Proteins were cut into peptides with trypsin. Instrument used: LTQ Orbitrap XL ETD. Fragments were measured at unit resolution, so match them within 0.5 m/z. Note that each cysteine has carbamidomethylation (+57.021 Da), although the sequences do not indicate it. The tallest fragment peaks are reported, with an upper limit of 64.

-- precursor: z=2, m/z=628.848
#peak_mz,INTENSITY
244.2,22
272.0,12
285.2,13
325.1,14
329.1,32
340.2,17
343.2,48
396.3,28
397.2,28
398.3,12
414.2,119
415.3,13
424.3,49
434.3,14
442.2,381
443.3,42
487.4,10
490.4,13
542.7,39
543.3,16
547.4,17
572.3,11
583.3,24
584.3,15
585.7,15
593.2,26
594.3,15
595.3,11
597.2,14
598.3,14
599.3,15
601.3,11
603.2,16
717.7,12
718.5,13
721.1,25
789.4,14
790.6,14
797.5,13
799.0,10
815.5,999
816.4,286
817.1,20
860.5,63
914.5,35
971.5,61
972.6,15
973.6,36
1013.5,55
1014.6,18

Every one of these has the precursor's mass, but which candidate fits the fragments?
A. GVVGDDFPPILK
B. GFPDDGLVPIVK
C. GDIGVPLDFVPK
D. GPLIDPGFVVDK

GDIGVPLDFVPK, listed as C.

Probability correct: 99%
Interpreted peaks: 244.2 -> y2; 414.2 -> a5; 424.3 -> b5-H2O; 442.2 -> b5; 443.3 -> b5 isotope; 815.5 -> y7; 816.4 -> y7 isotope; 971.5 -> y9; 972.6 -> y9 isotope; 1013.5 -> b10; 1014.6 -> b10 isotope